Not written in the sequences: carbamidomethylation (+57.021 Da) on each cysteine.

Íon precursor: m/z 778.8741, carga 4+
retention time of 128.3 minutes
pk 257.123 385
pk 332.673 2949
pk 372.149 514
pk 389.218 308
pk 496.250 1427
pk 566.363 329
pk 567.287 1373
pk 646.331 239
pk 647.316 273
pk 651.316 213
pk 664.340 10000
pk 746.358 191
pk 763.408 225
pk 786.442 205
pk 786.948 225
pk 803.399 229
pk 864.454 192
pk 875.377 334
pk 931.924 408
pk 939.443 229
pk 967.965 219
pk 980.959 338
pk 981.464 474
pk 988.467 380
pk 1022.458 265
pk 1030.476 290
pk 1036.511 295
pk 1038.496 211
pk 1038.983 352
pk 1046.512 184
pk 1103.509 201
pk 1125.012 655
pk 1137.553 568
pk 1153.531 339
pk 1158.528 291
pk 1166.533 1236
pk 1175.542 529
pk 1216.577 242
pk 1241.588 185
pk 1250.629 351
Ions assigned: y4+ at 496.250, y5+ +A at 567.287, y6+ +P at 664.340, y6++ at 332.673, y7+ +V at 763.408, y8+ +T at 864.454, y10+ +GD at 1036.511, y11+ +T at 1137.553, y12+ +L at 1250.629, b3+ +NAA at 257.123, b4+ +D at 372.149, b9+ at 1022.458, b17++ at 875.377, b18++ +L at 931.924, b19++ +L at 988.467, b20++ +T at 1038.983, b22++ +GD at 1125.012, b23++ +T at 1175.542, y6-H2O+ at 646.331, y6-NH3+ at 647.316, b20-NH3++ at 1030.476, b23-H2O++ at 1166.533, PYK internal at 389.218, PYKFD internal at 651.316
Rank 1: NAADPYKFDGGNSAGFHLLTGDTVPASFSR [0.90]
Chemical formula: C138H202N38O45 | Mass error: -0.4 ppm | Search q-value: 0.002 | Neutral mass: 3111.467 Da | Termini: one end was not made by the enzyme | Order taken from the database: N1-A3, P5-D9, G10-H17, G21-D22, S27-R30

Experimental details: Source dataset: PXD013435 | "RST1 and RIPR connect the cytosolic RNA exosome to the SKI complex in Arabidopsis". Taxon: Arabidopsis thaliana. Sample conditions: strain: Col-0; material: flower buds. Proteins were subjected to digestion with trypsin. Analysis was carried out on Q Exactive.